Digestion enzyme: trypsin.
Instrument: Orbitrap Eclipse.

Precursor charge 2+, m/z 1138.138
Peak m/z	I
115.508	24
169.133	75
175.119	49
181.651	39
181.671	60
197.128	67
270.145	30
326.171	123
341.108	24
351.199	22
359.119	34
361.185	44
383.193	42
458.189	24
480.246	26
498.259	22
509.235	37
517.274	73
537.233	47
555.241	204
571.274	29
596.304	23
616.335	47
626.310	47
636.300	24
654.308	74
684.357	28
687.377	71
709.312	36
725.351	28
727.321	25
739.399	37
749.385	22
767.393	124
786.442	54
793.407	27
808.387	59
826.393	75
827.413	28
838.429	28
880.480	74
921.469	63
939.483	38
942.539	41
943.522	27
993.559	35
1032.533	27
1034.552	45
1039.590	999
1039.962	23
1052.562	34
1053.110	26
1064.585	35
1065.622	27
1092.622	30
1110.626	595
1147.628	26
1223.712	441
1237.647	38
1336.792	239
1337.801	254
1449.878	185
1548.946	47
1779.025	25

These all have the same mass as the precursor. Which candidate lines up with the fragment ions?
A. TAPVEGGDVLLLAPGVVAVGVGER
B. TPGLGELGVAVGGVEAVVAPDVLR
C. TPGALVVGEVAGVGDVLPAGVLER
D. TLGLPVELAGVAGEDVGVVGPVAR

Option: A; peptide: TAPVEGGDVLLLAPGVVAVGVGER.

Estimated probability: 99%
Fragment matches: internal PV-CO 169.133 | y1 175.119 | internal PV 197.128 | b3 270.145 | internal PVE 326.171 | b4-H2O 351.199 | internal EGGD 359.119 | y3 361.185 | internal PVEG 383.193 | b5-H2O 480.246 | b5 498.259 | y5 517.274 | internal PVEGGD 555.241 | y6 616.335 | y7 687.377 | b8-H2O 709.312 | b8 727.321 | y8 786.442 | b9-H2O 808.387 | b9 826.393 | b10-H2O 921.469 | b10 939.483 | y10 942.539 | b11-H2O 1034.552 | y11 1039.590 | b11 1052.562 | y12-H2O 1092.622 | y12 1110.626 | b12-H2O 1147.628 | y13 1223.712 | y14 1336.792 | y14 13C 1337.801 | y15 1449.878 | y16 1548.946